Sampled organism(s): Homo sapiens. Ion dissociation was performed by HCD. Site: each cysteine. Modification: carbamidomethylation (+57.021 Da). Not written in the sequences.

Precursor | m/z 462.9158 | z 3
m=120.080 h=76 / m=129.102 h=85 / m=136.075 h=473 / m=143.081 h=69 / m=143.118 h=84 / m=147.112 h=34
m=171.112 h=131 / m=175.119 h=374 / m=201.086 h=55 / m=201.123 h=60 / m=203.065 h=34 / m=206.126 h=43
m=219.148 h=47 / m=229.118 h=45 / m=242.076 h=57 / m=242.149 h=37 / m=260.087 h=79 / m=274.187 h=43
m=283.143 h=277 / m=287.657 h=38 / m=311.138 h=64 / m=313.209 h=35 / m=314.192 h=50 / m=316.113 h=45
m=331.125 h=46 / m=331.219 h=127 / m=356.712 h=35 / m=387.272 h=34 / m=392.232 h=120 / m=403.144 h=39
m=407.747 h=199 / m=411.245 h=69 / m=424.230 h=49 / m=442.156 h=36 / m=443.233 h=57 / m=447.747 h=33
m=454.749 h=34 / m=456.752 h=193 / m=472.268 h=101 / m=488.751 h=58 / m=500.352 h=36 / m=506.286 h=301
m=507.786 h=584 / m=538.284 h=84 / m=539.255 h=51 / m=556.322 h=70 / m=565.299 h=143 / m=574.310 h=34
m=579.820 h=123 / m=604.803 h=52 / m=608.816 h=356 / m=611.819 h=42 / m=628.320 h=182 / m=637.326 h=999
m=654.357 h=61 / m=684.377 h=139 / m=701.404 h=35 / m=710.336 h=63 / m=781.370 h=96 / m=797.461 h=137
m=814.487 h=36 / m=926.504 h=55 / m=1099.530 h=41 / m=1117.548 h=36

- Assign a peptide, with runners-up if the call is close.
  1) LGSDAELQIERR	0.99

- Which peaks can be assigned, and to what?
    175.119 y1
  331.219 y2
  701.404 y5
  814.487 y6
  407.747 y6++
  472.268 y7++
  507.786 y8++
  565.299 y9++
  608.816 y10++
  637.326 y11++
  171.112 b2
  313.209 y2-H2O
  314.192 y2-NH3
  443.233 y3-NH3
  556.322 y4-NH3
  684.377 y5-NH3
  797.461 y6-NH3
  926.504 y7-NH3
  628.320 y11-H2O++
  143.118 a2
  201.086 int. AE
  203.065 int. SD
  242.076 int. GSD-H2O
  242.149 int. LQ
  260.087 int. GSD
  316.113 int. DAE
  331.125 int. GSDA
  403.144 int. SDAE

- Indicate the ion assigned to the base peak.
  The signal at m/z 637.326 corresponds to y11++, namely the last 11 residues (GSDAELQIERR), charge 2+.

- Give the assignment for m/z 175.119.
  Ion y1 is the peak at m/z 175.119: the last residue (R), charge 1+.

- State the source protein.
  Peptidyl-prolyl cis-trans isomerase FKBP9 (FKBP9, O95302), residues 30 to 41.

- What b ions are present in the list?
  b2.